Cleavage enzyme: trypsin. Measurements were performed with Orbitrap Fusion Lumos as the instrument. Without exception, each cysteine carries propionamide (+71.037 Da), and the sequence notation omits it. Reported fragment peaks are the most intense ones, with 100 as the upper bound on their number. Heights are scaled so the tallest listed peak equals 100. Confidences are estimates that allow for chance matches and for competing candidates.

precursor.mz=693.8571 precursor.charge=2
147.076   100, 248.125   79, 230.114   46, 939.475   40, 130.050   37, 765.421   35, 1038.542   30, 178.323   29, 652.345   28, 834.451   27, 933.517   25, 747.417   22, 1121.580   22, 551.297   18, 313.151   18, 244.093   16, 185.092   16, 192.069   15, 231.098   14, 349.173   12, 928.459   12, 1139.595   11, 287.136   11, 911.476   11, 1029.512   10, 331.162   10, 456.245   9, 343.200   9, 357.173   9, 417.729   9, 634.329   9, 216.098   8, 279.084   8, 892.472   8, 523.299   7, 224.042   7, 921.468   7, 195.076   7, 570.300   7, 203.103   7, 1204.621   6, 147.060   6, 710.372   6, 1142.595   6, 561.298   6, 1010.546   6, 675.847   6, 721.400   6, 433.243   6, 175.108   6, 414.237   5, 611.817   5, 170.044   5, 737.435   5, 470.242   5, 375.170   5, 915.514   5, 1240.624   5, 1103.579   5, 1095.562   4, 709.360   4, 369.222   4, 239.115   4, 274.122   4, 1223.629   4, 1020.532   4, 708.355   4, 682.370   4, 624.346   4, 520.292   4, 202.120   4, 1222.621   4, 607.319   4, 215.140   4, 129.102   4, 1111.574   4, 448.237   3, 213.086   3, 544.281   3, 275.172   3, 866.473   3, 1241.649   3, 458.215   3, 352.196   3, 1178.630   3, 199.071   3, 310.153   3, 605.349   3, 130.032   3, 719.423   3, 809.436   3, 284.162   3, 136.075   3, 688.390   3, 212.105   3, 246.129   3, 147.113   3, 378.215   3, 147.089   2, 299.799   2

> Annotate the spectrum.
147.076	y1 +Q
248.125	y2 +T
349.173	y3 +T
448.237	y4 +V
230.114	b2 +TQ
343.200	b3 +L
414.237	b4 +A
551.297	b5 +H
652.345	b6 +T
765.421	b7 +L
939.475	b8 +C
470.242	b8++
1038.542	b9 +V
1139.595	b10 +T
570.300	b10++
130.050	y1-NH3
231.098	y2-NH3
331.162	y3-H2O
212.105	b2-H2O
213.086	b2-NH3
634.329	b6-H2O
747.417	b7-H2O
921.468	b8-H2O
1020.532	b9-H2O
1121.580	b10-H2O
561.298	b10-H2O++
1222.621	b11-H2O
611.817	b11-H2O++
202.120	a2
523.299	a5
624.346	a6
737.435	a7
911.476	a8
1010.546	a9
175.108	internal TT-CO
185.092	internal TT-H2O
203.103	internal TT
215.140	internal TL
239.115	internal HT
246.129	internal CV-CO
274.122	internal CV
310.153	internal AHT
375.170	internal CVT
1223.629	b11-H2O isotope

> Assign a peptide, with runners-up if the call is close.
TQLAHTLCVTTQ, probability 99%

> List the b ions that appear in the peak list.
b2, b3, b4, b5, b6, b7, b8, b9 and b10.